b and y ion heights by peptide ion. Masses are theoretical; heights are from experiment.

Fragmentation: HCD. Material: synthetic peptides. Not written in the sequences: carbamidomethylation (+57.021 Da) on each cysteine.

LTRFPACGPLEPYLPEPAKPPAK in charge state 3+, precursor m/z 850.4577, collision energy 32
147.113 / 4% y1, 215.139 / 2% b2, 315.203 / 6% y3, 354.724 / 18% y7(2+), 371.240 / 6% b3
412.255 / 100% y4, 452.229 / 8% b8(2+), 467.771 / 16% y9(2+), 500.755 / 16% b9(2+), 518.309 / 9% b4
540.350 / 9% y5, 557.297 / 9% b10(2+), 621.819 / 17% b11(2+), 654.372 / 5% y12(2+), 670.345 / 8% b12(2+)
686.398 / 8% b6, 708.440 / 60% y7, 751.877 / 3% b13(2+), 808.419 / 5% b14(2+), 837.483 / 7% y8
846.429 / 10% b7, 903.451 / 26% b8, 934.536 / 96% y9, 1000.503 / 3% b9, 1047.620 / 9% y10
1069.559 / 1% b19(2+), 1113.587 / 15% b10, 1210.683 / 6% y11, 1242.630 / 53% b11, 1307.736 / 20% y12
1436.778 / 1% y13, 1502.746 / 7% b13, 1615.830 / 9% b14

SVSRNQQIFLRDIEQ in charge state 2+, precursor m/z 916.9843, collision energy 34
147.076 / 15% y1, 187.108 / 15% b2, 274.140 / 2% b3, 276.119 / 5% y2, 400.704 / 4% b7(2+)
430.241 / 13% b4, 457.246 / 6% b8(2+), 530.780 / 5% b9(2+), 544.284 / 6% b5, 587.322 / 2% b10(2+)
660.331 / 11% y5, 665.373 / 18% b11(2+), 672.342 / 7% b6, 702.367 / 2% y11(2+), 722.886 / 100% b12(2+)
773.415 / 12% y6, 779.428 / 9% b13(2+), 780.418 / 3% y12(2+), 800.401 / 16% b7, 823.934 / 5% y13(2+)
843.950 / 71% b14(2+), 913.485 / 31% b8, 920.484 / 25% y7, 1033.568 / 15% y8, 1060.553 / 18% b9
1161.626 / 14% y9, 1173.637 / 10% b10, 1289.685 / 9% y10, 1403.728 / 19% y11

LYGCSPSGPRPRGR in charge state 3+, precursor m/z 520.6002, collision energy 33
175.119 / 4% y1, 277.155 / 6% b2, 334.176 / 2% b3, 490.281 / 6% y9(2+), 533.797 / 8% y10(2+)
613.812 / 9% y11(2+), 642.323 / 100% y12(2+), 723.855 / 34% y13(2+)

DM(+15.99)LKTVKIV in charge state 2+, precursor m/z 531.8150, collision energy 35
118.086 / 42% y1, 231.170 / 76% y2, 263.070 / 100% b2, 359.265 / 18% y3, 376.154 / 32% b3
416.733 / 15% b7(2+), 458.334 / 5% y4, 473.276 / 67% b8(2+), 474.302 / 7% y8(2+), 504.249 / 14% b4
559.381 / 6% y5, 605.296 / 30% b5, 687.476 / 18% y6, 704.365 / 66% b6, 800.560 / 13% y7
832.460 / 46% b7, 945.544 / 4% b8

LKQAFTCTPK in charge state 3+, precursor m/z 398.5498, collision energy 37
147.113 / 23% y1, 173.110 / 1% y3(2+), 242.186 / 8% b2, 244.166 / 100% y2, 253.126 / 1% y4(2+)
303.649 / 1% y5(2+), 345.213 / 18% y3, 370.245 / 9% b3, 441.282 / 7% b4, 505.244 / 15% y4
588.350 / 1% b5, 606.292 / 20% y5, 753.360 / 2% y6, 824.397 / 3% y7, 952.456 / 1% y8

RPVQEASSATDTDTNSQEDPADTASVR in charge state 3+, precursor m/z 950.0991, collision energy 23
175.119 / 15% y1, 254.161 / 5% b2, 274.187 / 7% y2, 353.230 / 5% b3, 361.219 / 26% y3
408.714 / 20% y8(2+), 432.257 / 14% y4, 463.738 / 2% b9(2+), 466.228 / 4% y9(2+), 481.288 / 3% b4
514.262 / 4% b10(2+), 533.304 / 23% y5, 571.775 / 5% b11(2+), 594.778 / 5% y11(2+), 610.331 / 6% b5
622.299 / 9% b12(2+), 638.294 / 7% y12(2+), 648.331 / 16% y6, 679.813 / 15% b13(2+), 681.368 / 12% b6
695.316 / 5% y13(2+), 719.368 / 5% y7, 730.337 / 23% b14(2+), 745.840 / 6% y14(2+), 768.400 / 12% b7
787.358 / 10% b15(2+), 803.353 / 2% y15(2+), 816.421 / 100% y8, 830.874 / 30% b16(2+), 853.877 / 2% y16(2+)
855.432 / 9% b8, 894.903 / 14% b17(2+), 926.469 / 23% b9, 931.448 / 68% y9, 959.425 / 23% b18(2+)
1016.938 / 22% b19(2+), 1027.517 / 16% b10, 1060.491 / 54% y10, 1065.464 / 1% b20(2+), 1100.983 / 2% b21(2+)
1142.544 / 16% b11, 1158.497 / 3% b22(2+), 1188.549 / 19% y11, 1209.020 / 4% b23(2+), 1243.591 / 12% b12
1275.581 / 21% y12, 1358.618 / 17% b13, 1389.624 / 9% y13, 1459.666 / 12% b14, 1490.672 / 4% y14
1573.709 / 8% b15, 1605.699 / 3% y15, 1660.741 / 3% b16, 1788.799 / 2% b17, 1917.842 / 1% b18

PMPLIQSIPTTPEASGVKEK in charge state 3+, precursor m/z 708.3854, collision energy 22
147.113 / 3% y1, 229.101 / 25% b2, 439.237 / 4% b4, 472.756 / 30% y9(2+), 523.280 / 5% y10(2+)
552.321 / 8% b5, 560.340 / 1% y5, 622.330 / 77% y12(2+), 647.372 / 3% y6, 678.872 / 4% y13(2+)
680.380 / 9% b6, 718.409 / 3% y7, 722.388 / 8% y14(2+), 767.412 / 10% b7, 786.417 / 14% y15(2+)
842.959 / 8% y16(2+), 847.452 / 2% y8, 880.496 / 12% b8, 899.501 / 4% y17(2+), 944.505 / 22% y9
948.028 / 100% y18(2+), 1013.548 / 3% y19(2+), 1045.552 / 3% y10, 1146.600 / 2% y11, 1179.644 / 4% b11
1243.653 / 23% y12

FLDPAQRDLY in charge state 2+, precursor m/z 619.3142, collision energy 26
182.081 / 14% y1, 261.160 / 51% b2, 295.165 / 3% y2, 376.187 / 63% b3, 383.198 / 1% y6(2+)
410.192 / 1% y3, 414.722 / 1% b7(2+), 431.725 / 65% y7(2+), 472.235 / 7% b8(2+), 473.239 / 1% b4
489.238 / 30% y8(2+), 528.777 / 18% b9(2+), 544.277 / 2% b5, 545.780 / 3% y9(2+), 566.293 / 7% y4
672.335 / 2% b6, 694.352 / 7% y5, 765.389 / 7% y6, 828.436 / 1% b7, 862.442 / 100% y7
943.463 / 5% b8, 977.469 / 64% y8, 1056.547 / 7% b9, 1090.553 / 4% y9

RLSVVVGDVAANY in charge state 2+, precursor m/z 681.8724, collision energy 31
182.081 / 18% y1, 270.192 / 1% b2, 296.124 / 31% y2, 327.719 / 11% b6(2+), 356.229 / 3% b7(2+)
357.224 / 2% b3, 367.161 / 6% y3, 413.743 / 18% b8(2+), 438.198 / 2% y4, 456.293 / 6% b4
463.277 / 28% b9(2+), 498.795 / 16% b10(2+), 534.314 / 2% b11(2+), 555.361 / 29% b5, 591.336 / 1% b12(2+)
654.430 / 27% b6, 711.451 / 5% b7, 826.478 / 100% b8, 925.547 / 33% b9, 996.584 / 34% b10
1067.621 / 39% b11, 1181.664 / 8% b12

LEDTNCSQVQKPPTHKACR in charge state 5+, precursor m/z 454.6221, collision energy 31
175.119 / 18% y1, 243.134 / 16% b2, 322.836 / 5% y8(3+), 336.174 / 11% y5(2+), 358.161 / 10% b3
365.534 / 5% y9(3+), 406.187 / 15% y3, 435.224 / 23% y7(2+), 459.209 / 9% b4, 483.751 / 100% y8(2+)
483.930 / 5% y12(3+), 512.940 / 9% y13(3+), 534.282 / 18% y4, 547.798 / 30% y9(2+), 566.284 / 7% y14(3+)
611.827 / 9% y10(2+), 661.362 / 11% y11(2+), 671.341 / 16% y5, 676.323 / 7% y17(3+), 772.388 / 5% y6
869.441 / 12% y7, 966.494 / 23% y8

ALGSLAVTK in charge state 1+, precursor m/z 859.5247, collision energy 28
147.113 / 6% y1, 185.128 / 7% b2, 242.150 / 6% b3, 248.160 / 25% y2, 329.182 / 41% b4
347.229 / 63% y3, 418.266 / 77% y4, 442.266 / 32% b5, 513.303 / 100% b6, 531.350 / 21% y5
612.372 / 66% b7, 618.382 / 15% y6, 675.404 / 44% y7, 713.419 / 26% b8, 788.488 / 5% y8

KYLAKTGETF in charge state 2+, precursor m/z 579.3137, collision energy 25
166.086 / 22% y1, 267.134 / 45% y2, 292.166 / 50% b2, 381.729 / 1% b7(2+), 396.177 / 1% y3
405.250 / 28% b3, 433.735 / 1% y8(2+), 446.250 / 8% b8(2+), 453.198 / 1% y4, 476.287 / 26% b4
496.774 / 58% b9(2+), 515.266 / 4% y9(2+), 554.246 / 12% y5, 604.382 / 13% b5, 682.341 / 20% y6
705.429 / 4% b6, 753.378 / 43% y7, 762.451 / 2% b7, 866.462 / 89% y8, 891.493 / 16% b8
992.541 / 6% b9, 1029.525 / 100% y9

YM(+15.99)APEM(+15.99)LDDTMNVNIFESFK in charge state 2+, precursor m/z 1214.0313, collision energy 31
147.113 / 10% y1, 294.181 / 15% y2, 311.106 / 71% b2, 381.213 / 67% y3, 382.143 / 16% b3
510.256 / 17% y4, 657.324 / 100% y5, 770.408 / 32% y6, 884.451 / 64% y7, 1023.463 / 38% y17(2+)
1058.982 / 16% y18(2+), 1097.563 / 40% y9, 1228.603 / 18% y10, 1329.651 / 38% y11, 1444.678 / 15% y12
1559.705 / 37% y13

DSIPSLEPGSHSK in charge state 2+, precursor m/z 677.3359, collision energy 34
147.113 / 3% y1, 203.066 / 14% b2, 234.145 / 6% y2, 306.659 / 2% y6(2+), 316.150 / 2% b3
371.204 / 8% y3, 413.203 / 1% b4, 427.722 / 1% y8(2+), 458.236 / 4% y4, 471.238 / 2% y9(2+)
500.235 / 1% b5, 515.257 / 4% y5, 519.764 / 61% y10(2+), 576.306 / 4% y11(2+), 612.310 / 100% y6
613.319 / 19% b6, 741.353 / 13% y7, 742.362 / 3% b7, 854.437 / 12% y8, 941.469 / 19% y9
1038.521 / 45% y10